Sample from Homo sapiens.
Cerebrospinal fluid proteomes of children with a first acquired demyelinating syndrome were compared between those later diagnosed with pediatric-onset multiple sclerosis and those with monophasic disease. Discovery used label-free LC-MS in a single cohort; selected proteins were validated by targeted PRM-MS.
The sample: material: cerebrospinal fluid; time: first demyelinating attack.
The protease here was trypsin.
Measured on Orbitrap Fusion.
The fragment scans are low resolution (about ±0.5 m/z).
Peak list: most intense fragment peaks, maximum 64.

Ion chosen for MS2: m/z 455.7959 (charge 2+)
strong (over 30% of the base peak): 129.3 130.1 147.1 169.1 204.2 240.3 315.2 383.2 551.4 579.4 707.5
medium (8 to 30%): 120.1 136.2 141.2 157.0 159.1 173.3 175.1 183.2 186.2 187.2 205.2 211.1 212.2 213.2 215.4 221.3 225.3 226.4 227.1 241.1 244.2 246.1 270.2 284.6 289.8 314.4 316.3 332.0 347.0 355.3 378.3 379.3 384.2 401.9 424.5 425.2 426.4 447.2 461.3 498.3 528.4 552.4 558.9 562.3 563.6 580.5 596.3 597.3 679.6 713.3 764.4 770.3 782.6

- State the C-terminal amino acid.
  That is lysine (K).

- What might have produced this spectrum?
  {"RLLPVQGK": "99%"}

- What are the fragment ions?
  147.1 is y(1), 204.2 is y(2), 332.0 is y(3), 528.4 is y(5), 270.2 is b(2), 383.2 is b(3), 579.4 is b(5), 707.5 is b(6), 764.4 is b(7), 562.3 is b(5)-NH3, 355.3 is a(3), 129.3 is a(1) or y(1)-H2O, 384.2 is b(3) isotope, 580.5 is b(5) isotope

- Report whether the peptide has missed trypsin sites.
  n = 1; after R1.